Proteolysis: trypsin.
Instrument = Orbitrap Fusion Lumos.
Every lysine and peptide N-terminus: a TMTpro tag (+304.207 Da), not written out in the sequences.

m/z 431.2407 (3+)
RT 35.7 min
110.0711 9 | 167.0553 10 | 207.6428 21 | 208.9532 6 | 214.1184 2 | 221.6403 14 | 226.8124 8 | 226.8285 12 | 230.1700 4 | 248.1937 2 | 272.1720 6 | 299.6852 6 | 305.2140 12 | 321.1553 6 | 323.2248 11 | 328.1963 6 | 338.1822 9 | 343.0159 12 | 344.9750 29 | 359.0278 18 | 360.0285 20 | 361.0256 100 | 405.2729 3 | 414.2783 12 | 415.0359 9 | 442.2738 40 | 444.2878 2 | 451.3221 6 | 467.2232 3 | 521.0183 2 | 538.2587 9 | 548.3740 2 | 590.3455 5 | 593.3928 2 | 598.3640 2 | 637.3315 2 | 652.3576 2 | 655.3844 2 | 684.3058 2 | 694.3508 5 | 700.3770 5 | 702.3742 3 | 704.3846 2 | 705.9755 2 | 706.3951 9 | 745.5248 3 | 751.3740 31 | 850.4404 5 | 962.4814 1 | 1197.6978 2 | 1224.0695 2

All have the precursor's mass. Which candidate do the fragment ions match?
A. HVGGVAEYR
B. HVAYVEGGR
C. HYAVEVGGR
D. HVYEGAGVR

HVGGVAEYR, choice A. The counts of b and y ions that match are 13 for A, 4 for B, 3 for C and 4 for D.

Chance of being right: 99%
Fragment annotation:
- 110.07: Imm-H
- 214.12: VGG internal
- 221.64: b1(2+)
- 299.69: b3(2+)
- 305.21: cleaved tag
- 321.16: y2-NH3
- 328.20: b4(2+)
- 338.18: y2
- 414.28: a1
- 442.27: b1
- 467.22: y3
- 538.26: y4
- 598.36: b3
- 637.33: y5
- 655.38: b4
- 694.35: y6
- 751.37: y7
- 850.44: y8